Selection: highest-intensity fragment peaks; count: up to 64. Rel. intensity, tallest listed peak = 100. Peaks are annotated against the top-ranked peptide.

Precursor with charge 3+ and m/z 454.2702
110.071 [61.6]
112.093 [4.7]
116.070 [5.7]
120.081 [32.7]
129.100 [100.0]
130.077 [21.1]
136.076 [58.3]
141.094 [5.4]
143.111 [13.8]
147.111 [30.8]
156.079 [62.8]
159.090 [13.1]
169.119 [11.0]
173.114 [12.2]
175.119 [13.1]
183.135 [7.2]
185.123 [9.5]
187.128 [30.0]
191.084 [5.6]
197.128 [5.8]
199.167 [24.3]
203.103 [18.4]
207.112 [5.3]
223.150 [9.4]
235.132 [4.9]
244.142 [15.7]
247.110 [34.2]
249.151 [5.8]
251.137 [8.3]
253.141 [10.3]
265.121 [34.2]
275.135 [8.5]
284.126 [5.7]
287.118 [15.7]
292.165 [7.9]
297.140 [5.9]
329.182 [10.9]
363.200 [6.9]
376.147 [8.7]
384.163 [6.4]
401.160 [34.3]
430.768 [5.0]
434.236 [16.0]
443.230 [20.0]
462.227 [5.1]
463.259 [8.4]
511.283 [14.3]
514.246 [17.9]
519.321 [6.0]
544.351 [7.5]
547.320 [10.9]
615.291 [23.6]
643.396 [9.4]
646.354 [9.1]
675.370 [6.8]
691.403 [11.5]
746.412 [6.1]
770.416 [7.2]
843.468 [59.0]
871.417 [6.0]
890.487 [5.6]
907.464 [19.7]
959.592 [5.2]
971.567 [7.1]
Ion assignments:
- immonium Y, 136.076
- y(1), 175.119
- y(6)-18^2+, 329.182
- y(3), 363.200
- y(4), 434.236
- y(5), 547.320
- y(6), 675.370
- y(7), 746.412
- y(8), 843.468
- y(9), 971.567
Plausible peptides:
  LLYKPAQIASTR [99%]
PTMs: none; Formula: C62H105N17O17; Mass error: +1.0 ppm; Matched intensity: 18%; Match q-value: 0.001; Residues whose order the peaks leave open: L1-Y3, S10-T11

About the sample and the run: Enzymatic digestion was performed using trypsin.